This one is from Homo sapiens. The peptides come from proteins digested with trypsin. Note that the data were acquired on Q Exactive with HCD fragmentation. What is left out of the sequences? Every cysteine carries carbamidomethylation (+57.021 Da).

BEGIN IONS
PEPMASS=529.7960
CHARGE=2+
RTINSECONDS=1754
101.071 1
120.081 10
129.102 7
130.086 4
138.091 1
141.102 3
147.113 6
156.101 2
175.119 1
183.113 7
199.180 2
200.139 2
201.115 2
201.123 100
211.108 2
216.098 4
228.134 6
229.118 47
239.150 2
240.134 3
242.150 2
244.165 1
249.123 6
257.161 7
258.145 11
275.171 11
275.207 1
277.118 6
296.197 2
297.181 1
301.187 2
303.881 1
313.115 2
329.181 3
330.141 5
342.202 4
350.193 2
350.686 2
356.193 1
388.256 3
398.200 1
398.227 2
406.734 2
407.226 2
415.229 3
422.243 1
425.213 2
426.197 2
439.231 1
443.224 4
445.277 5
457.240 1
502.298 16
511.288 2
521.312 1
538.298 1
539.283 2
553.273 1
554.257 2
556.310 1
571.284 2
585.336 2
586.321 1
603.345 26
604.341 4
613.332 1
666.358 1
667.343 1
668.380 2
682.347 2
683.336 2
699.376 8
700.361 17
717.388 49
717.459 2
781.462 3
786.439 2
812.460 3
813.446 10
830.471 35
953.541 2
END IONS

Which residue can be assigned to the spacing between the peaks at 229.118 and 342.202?
Difference 113.084, in line with leucine or isoleucine (L/I) (residue mass 113.084).

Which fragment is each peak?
[(101.07, "imm(Q)"), (129.10, "y1-H2O"), (130.09, "y1-NH3"), (147.11, "y1"), (200.14, "int(LN-CO)"), (201.12, "a2"), (211.11, "b2-H2O"), (216.10, "int(NT)"), (228.13, "int(LN)"), (229.12, "b2"), (242.15, "int(IQ)"), (257.16, "y2-H2O"), (258.15, "y2-NH3"), (275.17, "y2"), (329.18, "int(LNT)"), (330.14, "int(NTGG)"), (342.20, "b3"), (350.19, "y7-H2O 2+"), (350.69, "y7-NH3 2+"), (356.19, "int(GGIQ)"), (388.26, "y3"), (406.73, "y8-H2O 2+"), (407.23, "y8-NH3 2+"), (445.28, "y4"), (502.30, "y5"), (539.28, "b5-H2O"), (585.34, "y6-H2O"), (586.32, "y6-NH3"), (603.35, "y6"), (699.38, "y7-H2O"), (700.36, "y7-NH3"), (717.39, "y7"), (812.46, "y8-H2O"), (813.45, "y8-NH3"), (830.47, "y8")]

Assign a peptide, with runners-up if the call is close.
DLLNTGGIQK
Confidence in the match: 0.99

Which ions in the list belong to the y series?
y1, y2, y3, y4, y5, y6, y7 and y8.

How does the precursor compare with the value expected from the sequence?
Against the calculated m/z of 529.7957, the error is +0.6 ppm.

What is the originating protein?
Plakophilin-2 (PKP2, Q99959), residues 812 to 821.

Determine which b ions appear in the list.
b2 and b3.